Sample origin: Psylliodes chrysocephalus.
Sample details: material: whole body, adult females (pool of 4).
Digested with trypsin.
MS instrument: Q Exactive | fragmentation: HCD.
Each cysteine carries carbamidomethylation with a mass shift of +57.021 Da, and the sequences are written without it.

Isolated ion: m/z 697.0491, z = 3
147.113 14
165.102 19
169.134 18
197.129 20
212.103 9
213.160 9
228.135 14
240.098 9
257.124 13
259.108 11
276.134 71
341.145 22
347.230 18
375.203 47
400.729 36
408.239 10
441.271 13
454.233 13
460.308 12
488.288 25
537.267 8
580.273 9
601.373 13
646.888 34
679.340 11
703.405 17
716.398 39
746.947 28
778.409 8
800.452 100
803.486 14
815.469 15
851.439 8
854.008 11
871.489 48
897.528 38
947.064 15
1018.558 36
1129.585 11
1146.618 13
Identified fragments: 147.113: y1, 212.103: int. PN, 213.160: int. VI, 228.135: int. QV, 257.124: int. QQ, 259.108: b2-NH3, 276.134: b2, 341.145: int. PNE, 347.230: y3, 375.203: b3, 400.729: y7^2, 441.271: int. VILD, 454.233: int. PNEI, 488.288: b4, 601.373: b5, 703.405: y6, 716.398: b6, 800.452: y7, 815.469: b7, 871.489: y8, 1018.558: y9, 1129.585: y10-NH3, 1146.618: y10
Top hit: FQVILDVQQFAPNEITVK - 0.99
Formula: C97H153N23O28
Theoretical neutral mass: 2088.1255 Da
Explained intensity: 69%
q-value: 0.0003
Protein: SHSP domain-containing protein (PSYICH_LOCUS8704, A0A9P0GCU5)
Taxon: Psylliodes chrysocephalus
Neutral mass: 2088.125 Da
Order taken from the database: F1-Q2, N13-I15, T16-V17